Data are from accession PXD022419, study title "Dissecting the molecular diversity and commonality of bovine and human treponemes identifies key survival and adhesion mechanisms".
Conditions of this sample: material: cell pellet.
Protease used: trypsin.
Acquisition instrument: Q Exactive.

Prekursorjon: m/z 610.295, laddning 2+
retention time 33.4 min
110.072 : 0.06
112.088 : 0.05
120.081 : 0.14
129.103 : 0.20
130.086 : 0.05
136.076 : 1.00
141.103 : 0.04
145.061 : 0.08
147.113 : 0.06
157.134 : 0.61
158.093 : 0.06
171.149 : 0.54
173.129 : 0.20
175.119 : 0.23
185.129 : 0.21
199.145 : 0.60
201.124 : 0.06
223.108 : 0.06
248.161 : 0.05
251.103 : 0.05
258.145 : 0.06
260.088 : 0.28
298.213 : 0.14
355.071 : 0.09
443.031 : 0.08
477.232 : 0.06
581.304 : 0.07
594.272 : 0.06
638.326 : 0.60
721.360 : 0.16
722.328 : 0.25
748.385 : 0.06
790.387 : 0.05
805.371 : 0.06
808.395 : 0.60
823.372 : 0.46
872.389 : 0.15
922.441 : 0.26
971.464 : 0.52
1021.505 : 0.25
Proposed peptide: AIYSM(+15.99)GGSVYR
ID confidence: secure, 99%
Modifications: oxidation on M5
Elemental formula: C53H82N14O17S
Theoretical neutral mass: 1218.5703 Da
Intensity explained: 49%
Peak identities:
y1 175.119
y5 581.304
y6 638.326
y8 872.389
b2 185.129
y1-17 158.093
y7-64 721.360
y8-64 808.395
y9-64 971.464
a2 157.134
imm R-17 112.088
imm Y 136.076